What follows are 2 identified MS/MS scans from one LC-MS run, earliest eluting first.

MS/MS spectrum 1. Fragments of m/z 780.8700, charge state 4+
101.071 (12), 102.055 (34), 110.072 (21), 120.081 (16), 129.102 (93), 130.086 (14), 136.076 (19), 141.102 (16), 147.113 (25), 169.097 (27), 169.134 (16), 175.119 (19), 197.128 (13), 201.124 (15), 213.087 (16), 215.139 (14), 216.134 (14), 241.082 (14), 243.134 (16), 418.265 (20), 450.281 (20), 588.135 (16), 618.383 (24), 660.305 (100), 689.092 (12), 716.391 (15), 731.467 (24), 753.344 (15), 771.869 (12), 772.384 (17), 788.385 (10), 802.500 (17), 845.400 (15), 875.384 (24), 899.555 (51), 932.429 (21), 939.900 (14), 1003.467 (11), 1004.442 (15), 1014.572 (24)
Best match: TM[Oxidation]RPTQKDSETVDEDEEVDPALTVGTIK
ID confidence: 0.90
Matched peaks:
101.071 12 immonium Q
102.055 34 immonium E
110.072 21 ?
120.081 16 ?
129.102 93 y1-H2O
130.086 14 y1-NH3
136.076 19 ?
141.102 16 ?
147.113 25 y1
169.097 27 ?
169.134 16 ?
175.119 19 ?
197.128 13 ?
201.124 15 y4-NH3++
213.087 16 ?
215.139 14 ?
216.134 14 ?
241.082 14 ?
243.134 16 ?
418.265 20 y4
450.281 20 y9++
588.135 16 ?
618.383 24 y6
660.305 100 ?
689.092 12 ?
716.391 15 ?
731.467 24 y7
753.344 15 b13++
771.869 12 ?
772.384 17 ?
788.385 10 ?
802.500 17 y8
845.400 15 ?
875.384 24 b15++
899.555 51 y9
932.429 21 ?
939.900 14 b16++
1003.467 11 ?
1004.442 15 b17++
1014.572 24 y10

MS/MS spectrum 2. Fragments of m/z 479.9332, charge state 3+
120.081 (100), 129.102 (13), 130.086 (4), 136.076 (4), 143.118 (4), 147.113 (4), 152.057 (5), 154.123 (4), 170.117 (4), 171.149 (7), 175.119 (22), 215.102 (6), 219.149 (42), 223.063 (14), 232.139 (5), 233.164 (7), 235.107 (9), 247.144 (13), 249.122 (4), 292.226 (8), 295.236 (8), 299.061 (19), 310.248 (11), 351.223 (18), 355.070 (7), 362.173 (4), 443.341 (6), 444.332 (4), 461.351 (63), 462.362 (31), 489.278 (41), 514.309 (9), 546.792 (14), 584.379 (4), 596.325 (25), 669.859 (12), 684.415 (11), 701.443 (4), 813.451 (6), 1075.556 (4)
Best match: VFVDFEGISLRR
ID confidence: 0.99
Matched peaks:
120.081 100 immonium F
129.102 13 ?
130.086 4 ?
136.076 4 ?
143.118 4 ?
147.113 4 ?
152.057 5 ?
154.123 4 ?
170.117 4 ?
171.149 7 ?
175.119 22 y1
215.102 6 internal VD
219.149 42 a2
223.063 14 ?
232.139 5 ?
233.164 7 ?
235.107 9 ?
247.144 13 b2
249.122 4 ?
292.226 8 ?
295.236 8 ?
299.061 19 ?
310.248 11 ?
351.223 18 y6++
355.070 7 ?
362.173 4 internal FVD
443.341 6 ?
444.332 4 ?
461.351 63 ?
462.362 31 ?
489.278 41 y8++
514.309 9 y4-NH3
546.792 14 y9++
584.379 4 ?
596.325 25 y10++
669.859 12 y11++
684.415 11 y6-NH3
701.443 4 y6
813.451 6 y7-NH3
1075.556 4 y9-NH3

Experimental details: This one is from Homo sapiens. Conditions of this sample: material: peripheral blood mononuclear cells; treatment: inflammatory stimulation plus dexamethasone; extract: nuclear proteins; method: Q Exactive LC-MS/MS. Digestion protease: trypsin. Peptides were fragmented with HCD.